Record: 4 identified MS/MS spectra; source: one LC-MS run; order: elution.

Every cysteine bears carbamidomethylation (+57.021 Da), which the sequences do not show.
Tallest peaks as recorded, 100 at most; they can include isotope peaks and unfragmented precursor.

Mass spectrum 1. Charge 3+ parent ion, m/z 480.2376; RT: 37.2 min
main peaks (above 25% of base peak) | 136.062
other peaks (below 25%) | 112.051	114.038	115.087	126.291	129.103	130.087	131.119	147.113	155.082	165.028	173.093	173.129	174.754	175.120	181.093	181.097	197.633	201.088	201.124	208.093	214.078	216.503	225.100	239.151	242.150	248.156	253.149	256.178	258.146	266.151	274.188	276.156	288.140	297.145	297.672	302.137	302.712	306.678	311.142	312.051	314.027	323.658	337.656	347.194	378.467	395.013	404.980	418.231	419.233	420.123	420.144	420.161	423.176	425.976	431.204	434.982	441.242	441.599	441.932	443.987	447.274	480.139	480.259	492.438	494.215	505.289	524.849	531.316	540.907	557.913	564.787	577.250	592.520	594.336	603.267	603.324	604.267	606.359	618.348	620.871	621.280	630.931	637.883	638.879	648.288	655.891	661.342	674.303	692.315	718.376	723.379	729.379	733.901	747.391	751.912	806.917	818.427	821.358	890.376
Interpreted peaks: 147.11 -> y1 +K | 276.16 -> y2 +E | 347.19 -> y3 +A | 418.23 -> y4 +A | 531.32 -> y5 +L | 618.35 -> y6 +S | 747.39 -> y7 +E | 818.43 -> y8 +A | 256.18 -> b2 +VR | 423.18 -> b3 +S(+79.97) | 621.28 -> b5 +PT | 311.14 -> b5++ | 692.32 -> b6 +A | 821.36 -> b7 +E | 129.10 -> y1-H2O | 130.09 -> y1-NH3 | 258.15 -> y2-H2O | 729.38 -> y7-H2O | 239.15 -> b2-NH3 | 603.27 -> b5-H2O | 302.14 -> b5-H2O++ | 594.34 -> b6-H3PO4 | 674.30 -> b6-H2O | 297.67 -> b6-H3PO4++ | 337.66 -> b6-H2O++ | 723.38 -> b7-H3PO4 | 890.38 -> b8-H2O | 419.23 -> y4 iso1 | 604.27 -> b5-H2O iso1
What it could be: {"VRS(+79.97)PTAESLAAEK": 0.99}
Modifications: phosphorylation on S3; Measured neutral mass: 1437.691 Da

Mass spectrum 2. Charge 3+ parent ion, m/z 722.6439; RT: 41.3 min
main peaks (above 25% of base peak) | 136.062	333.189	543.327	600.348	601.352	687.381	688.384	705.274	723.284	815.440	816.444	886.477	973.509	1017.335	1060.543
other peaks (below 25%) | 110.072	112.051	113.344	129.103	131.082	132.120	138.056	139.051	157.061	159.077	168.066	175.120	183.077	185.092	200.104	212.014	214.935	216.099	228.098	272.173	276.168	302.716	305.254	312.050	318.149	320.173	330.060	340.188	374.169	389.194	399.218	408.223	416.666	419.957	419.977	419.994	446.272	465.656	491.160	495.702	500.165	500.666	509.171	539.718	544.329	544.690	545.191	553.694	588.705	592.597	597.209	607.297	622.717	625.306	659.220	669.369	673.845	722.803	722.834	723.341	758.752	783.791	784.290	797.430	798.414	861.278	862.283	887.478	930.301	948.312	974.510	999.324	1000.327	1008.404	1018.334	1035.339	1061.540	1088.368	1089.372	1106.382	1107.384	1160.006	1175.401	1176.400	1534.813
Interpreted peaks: 175.12 -> y1 +R | 276.17 -> y2 +T | 333.19 -> y3 +G | 446.27 -> y4 +L | 543.33 -> y5 +P | 600.35 -> y6 +G | 687.38 -> y7 +S | 815.44 -> y8 +Q | 408.22 -> y8++ | 886.48 -> y9 +A | 973.51 -> y10 +S | 1060.54 -> y11 +S | 320.17 -> b2 +RY | 659.22 -> b5 +S(+79.97)GD | 861.28 -> b7 +SD | 948.31 -> b8 +S | 1035.34 -> b9 +S | 1106.38 -> b10 +A | 553.69 -> b10++ | 597.21 -> b11++ +S | 783.79 -> b15++ | 669.37 -> y7-H2O | 797.43 -> y8-H2O | 798.41 -> y8-NH3 | 399.22 -> y8-H2O++ | 389.19 -> b3-H3PO4 | 930.30 -> b8-H2O | 465.66 -> b8-H2O++ | 1017.34 -> b9-H2O | 509.17 -> b9-H2O++ | 1008.40 -> b10-H3PO4 | 1088.37 -> b10-H2O | 544.69 -> b10-H2O++ | 1175.40 -> b11-H2O | 131.08 -> internal SA-CO | 159.08 -> internal SA | 200.10 -> internal AQ | 216.10 -> internal QS | 374.17 -> internal SSAQ | 544.33 -> y5 iso1 | 545.19 -> b10-H2O++ iso1 | 601.35 -> y6 iso1 | 688.38 -> y7 iso1 | 784.29 -> b15++ iso1 | 816.44 -> y8 iso1 | 862.28 -> b7 iso1 | 887.48 -> y9 iso1 | 974.51 -> y10 iso1 | 1018.33 -> b9-H2O iso1 | 1061.54 -> y11 iso1 | 1089.37 -> b10-H2O iso1 | 1107.38 -> b10 iso1 | 1176.40 -> b11-H2O iso1
What it could be: {"RYS(+79.97)GDSDSSASSAQSGPLGTR": 0.90, "RY(+79.97)SGDSDSSASSAQSGPLGTR": 0.05}
The doubt is over which residue is modified.
Modifications: phosphorylation on S3; Measured neutral mass: 2164.910 Da

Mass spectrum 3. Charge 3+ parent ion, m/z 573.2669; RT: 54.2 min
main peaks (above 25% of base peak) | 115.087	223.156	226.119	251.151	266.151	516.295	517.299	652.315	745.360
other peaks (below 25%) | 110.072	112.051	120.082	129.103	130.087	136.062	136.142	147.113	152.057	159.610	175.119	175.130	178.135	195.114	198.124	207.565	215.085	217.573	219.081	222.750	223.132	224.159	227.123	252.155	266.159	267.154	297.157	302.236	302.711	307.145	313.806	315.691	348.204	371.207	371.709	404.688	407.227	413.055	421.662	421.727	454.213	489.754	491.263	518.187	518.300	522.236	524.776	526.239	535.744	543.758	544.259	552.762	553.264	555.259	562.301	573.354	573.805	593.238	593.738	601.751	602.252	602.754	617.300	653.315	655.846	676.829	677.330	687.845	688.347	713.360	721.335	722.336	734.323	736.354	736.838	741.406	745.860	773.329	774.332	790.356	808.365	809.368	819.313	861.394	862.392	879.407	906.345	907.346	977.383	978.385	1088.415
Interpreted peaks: 147.11 -> y1 +K | 307.15 -> y2 +C | 454.21 -> y3 +F | 555.26 -> y4 +T | 652.32 -> y5 +P | 819.31 -> y6 +S(+79.97) | 906.35 -> y7 +S | 977.38 -> y8 +A | 601.75 -> y10++ +PQ | 734.32 -> y13++ +PPA | 251.15 -> b2 +HI | 348.20 -> b3 +P | 223.13 -> b4++ +P | 516.30 -> b5 +A | 741.41 -> b7 +PQ | 371.21 -> b7++ | 129.10 -> y1-H2O | 130.09 -> y1-NH3 | 721.34 -> y6-H3PO4 | 808.37 -> y7-H3PO4 | 404.69 -> y7-H3PO4++ | 879.41 -> y8-H3PO4 | 1088.42 -> y9-NH3 | 552.76 -> y10-H3PO4++ | 593.24 -> y10-NH3++ | 223.16 -> a2 | 266.15 -> internal PPA | 297.16 -> internal APQ | 491.26 -> internal PPAPQ | 562.30 -> internal PPAPQA | 110.07 -> immonium H | 120.08 -> immonium F | 224.16 -> a2 iso1 | 252.16 -> b2 iso1 | 267.15 -> internal PPA iso1 | 371.71 -> b7++ iso1 | 517.30 -> b5 iso1 | 518.30 -> b5 iso2 | 553.26 -> y10-H3PO4++ iso1 | 593.74 -> y10-NH3++ iso1 | 602.25 -> y10++ iso1 | 602.75 -> y10++ iso2 | 653.32 -> y5 iso1 | 722.34 -> y6-H3PO4 iso1 | 809.37 -> y7-H3PO4 iso1 | 907.35 -> y7 iso1 | 978.39 -> y8 iso1
What it could be: {"HIPPAPQASS(+79.97)PTFCK": 0.98}
Modifications: phosphorylation on S10; Measured neutral mass: 1716.779 Da

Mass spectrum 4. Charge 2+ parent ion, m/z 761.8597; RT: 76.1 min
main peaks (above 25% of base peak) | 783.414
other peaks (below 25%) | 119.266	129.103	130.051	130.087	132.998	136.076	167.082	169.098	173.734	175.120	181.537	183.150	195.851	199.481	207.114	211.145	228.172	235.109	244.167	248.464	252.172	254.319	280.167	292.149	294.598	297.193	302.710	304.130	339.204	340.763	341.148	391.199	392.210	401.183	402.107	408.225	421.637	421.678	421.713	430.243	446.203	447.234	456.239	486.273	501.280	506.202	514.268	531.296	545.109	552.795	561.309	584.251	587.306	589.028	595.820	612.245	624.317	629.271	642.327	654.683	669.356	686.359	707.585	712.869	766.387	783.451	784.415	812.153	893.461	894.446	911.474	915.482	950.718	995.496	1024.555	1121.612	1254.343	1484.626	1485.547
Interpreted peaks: 175.12 -> y1 +R | 430.24 -> y4 +PTG | 501.28 -> y5 +A | 686.36 -> y7 +GQ | 783.41 -> y8 +P | 392.21 -> y8++ | 911.47 -> y9 +Q | 456.24 -> y9++ | 1024.56 -> y10 +L | 1121.61 -> y11 +P | 561.31 -> y11++ | 235.11 -> b2 +SF | 402.11 -> b3 +S(+79.97) | 612.25 -> b5 +PL | 766.39 -> y8-NH3 | 893.46 -> y9-H2O | 894.45 -> y9-NH3 | 447.23 -> y9-H2O++ | 552.80 -> y11-NH3++ | 595.82 -> y12-H3PO4++ | 669.36 -> y13-H3PO4++ | 304.13 -> b3-H3PO4 | 401.18 -> b4-H3PO4 | 514.27 -> b5-H3PO4 | 642.33 -> b6-H3PO4 | 995.50 -> b10-H3PO4 | 207.11 -> a2 | 584.25 -> a5 | 712.87 -> precursor-H3PO4++ | 169.10 -> internal AP | 183.15 -> internal PL-CO | 211.15 -> internal PL | 339.20 -> internal PLQ | 506.20 -> internal S(+79.97)PLQ | 784.42 -> y8 iso1
What it could be: {"SFS(+79.97)PLQPGQAPTGR": 0.99}
Modifications: phosphorylation on S3; Measured neutral mass: 1521.705 Da

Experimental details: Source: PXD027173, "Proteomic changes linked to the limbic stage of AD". The origin of the sample is Homo sapiens. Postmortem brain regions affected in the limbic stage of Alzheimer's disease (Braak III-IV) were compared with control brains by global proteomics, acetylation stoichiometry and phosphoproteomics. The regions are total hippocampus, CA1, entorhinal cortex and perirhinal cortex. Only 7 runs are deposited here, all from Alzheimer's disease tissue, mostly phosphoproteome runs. Cryostat sections lysed in SDS/DTT, alkylated, ethanol precipitated; lysines chemically acetylated with NAS-d3 for global/acetylome, or Fe(III)-IMAC phosphopeptide enrichment; tryptic digestion; nanoLC C18 on Q Exactive HF-X, top20 or top15 DDA. Sample conditions: material: brain tissue, perirhinal cortex; clinical group: Alzheimer's disease (Braak stage III-IV); extract: Fe(III)-IMAC phosphopeptide enrichment. Enzymatic digestion was performed using trypsin. Fragmentation by HCD.